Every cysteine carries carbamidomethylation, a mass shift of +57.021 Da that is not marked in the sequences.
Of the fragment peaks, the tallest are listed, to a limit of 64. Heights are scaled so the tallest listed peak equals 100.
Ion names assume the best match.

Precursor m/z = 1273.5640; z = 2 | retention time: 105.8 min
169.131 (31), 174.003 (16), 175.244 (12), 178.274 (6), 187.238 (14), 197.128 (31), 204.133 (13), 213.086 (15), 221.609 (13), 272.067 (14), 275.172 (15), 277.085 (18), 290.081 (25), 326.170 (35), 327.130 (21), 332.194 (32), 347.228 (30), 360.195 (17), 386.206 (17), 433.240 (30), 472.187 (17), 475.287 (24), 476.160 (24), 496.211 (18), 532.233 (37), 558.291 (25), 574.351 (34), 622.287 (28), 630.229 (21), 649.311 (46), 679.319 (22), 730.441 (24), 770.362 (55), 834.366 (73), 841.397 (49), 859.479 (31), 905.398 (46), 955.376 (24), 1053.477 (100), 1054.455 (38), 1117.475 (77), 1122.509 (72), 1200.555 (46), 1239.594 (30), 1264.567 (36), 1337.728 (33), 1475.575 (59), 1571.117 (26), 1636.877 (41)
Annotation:
* 1117.475 = y(10)
* 834.366 = y(7)
* 905.398 = y(8)
* 1200.555 = y(11)-CH4SO
* 1054.455 = b(9)
* 326.170 = b(3)
* 622.287 = y(5)
* 558.291 = y(5)-CH4SO
* 386.206 = y(3)-H2O
* 275.172 = y(2)
Peptide call: DLPVYGDFM(+15.99)EVFPDAPDAM(+15.99)EQK
Chance of being right: 90%
Modifications: oxidation on M9 and oxidation on M19
Precursor mass error: +4.1 ppm
Matched intensity: 26%
Backbone bonds with an ion: 7 of 21
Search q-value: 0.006
Measured neutral mass: 2545.113 Da

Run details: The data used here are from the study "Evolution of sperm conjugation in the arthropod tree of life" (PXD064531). Conditions of this sample: organism: Cuerna striata; material: spermatostyles (pooled from several males); extract: SDS-PAGE gel slice, in-gel tryptic digest; fraction: gel slice 3. Digested with trypsin. Spectrometer: Orbitrap Fusion Lumos.